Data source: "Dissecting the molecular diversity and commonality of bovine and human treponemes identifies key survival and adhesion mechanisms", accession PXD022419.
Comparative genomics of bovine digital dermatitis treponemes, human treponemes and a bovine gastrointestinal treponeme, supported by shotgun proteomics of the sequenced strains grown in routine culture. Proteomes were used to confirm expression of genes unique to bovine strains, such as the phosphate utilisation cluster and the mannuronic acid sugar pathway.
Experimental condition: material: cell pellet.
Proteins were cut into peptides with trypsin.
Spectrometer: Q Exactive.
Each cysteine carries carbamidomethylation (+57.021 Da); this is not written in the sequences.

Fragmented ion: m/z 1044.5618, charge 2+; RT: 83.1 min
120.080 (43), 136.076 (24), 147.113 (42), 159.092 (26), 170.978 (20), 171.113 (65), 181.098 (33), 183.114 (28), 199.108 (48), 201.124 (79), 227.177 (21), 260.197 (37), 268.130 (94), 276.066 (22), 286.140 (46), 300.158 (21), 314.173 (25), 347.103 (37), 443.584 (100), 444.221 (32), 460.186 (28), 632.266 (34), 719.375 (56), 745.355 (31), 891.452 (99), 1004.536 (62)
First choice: ISVPTSWAELLTACDALIK (highly likely, 90%)
Elemental formula: C94H154N22O29S; Precursor mass error: +5.6 ppm; Backbone bonds with an ion: 6 of 18
What each peak is:
147.113	y1+
260.197	y2+
719.375	y6+
891.452	y8+
1004.536	y9+
201.124	b2+
183.114	b2-H2O+
268.130	int(PTS-H2O)
286.140	int(PTS)
300.158	int(DAL)
314.173	int(AEL)
347.103	int(ACD)
460.186	int(CDAL)
159.092	W immonium